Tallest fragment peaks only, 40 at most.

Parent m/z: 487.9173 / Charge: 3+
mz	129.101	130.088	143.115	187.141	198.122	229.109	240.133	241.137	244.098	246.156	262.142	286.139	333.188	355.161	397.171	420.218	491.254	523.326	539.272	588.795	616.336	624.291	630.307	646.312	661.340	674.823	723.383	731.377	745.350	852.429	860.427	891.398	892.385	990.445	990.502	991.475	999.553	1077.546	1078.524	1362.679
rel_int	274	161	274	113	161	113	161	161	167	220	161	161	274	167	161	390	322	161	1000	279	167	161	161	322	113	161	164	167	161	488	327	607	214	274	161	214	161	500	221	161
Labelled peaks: 143.115 (a2); 286.139 (b3); 333.188 (y3); 355.161 (int PQE); 539.272 (y9 2+); 588.795 (y10 2+); 646.312 (y11 2+); 723.383 (y6); 731.377 (parent 2+); 745.350 (int PQEKFD); 852.429 (y7); 1077.546 (y9); 1362.679 (y12)
Match: VADVPQEKFDASR (99%)
Mods: none
Elemental formula: C63H100N18O22
Calculated monoisotopic mass: 1460.7260 Da
Precursor error: +2.8 ppm
Bonds covered: 7 of 12
Precursor neutral mass: 1460.730 Da
Residues whose order the peaks leave open: P5-Q6, K8-D10, A11-R13

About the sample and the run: The sample was prepared from Cyprinus carpio. Mucus solubilized in urea/thiourea/CHAPS lysis buffer, sonicated; 1D SDS-PAGE, silver staining, in-gel trypsin digestion; nano-LC on a 25 cm PepMap C18 column, TripleTOF 5600+ with IDA library runs and SWATH quantification. The peptides come from proteins digested with trypsin. Tandem mass spectra were obtained on TripleTOF 5600.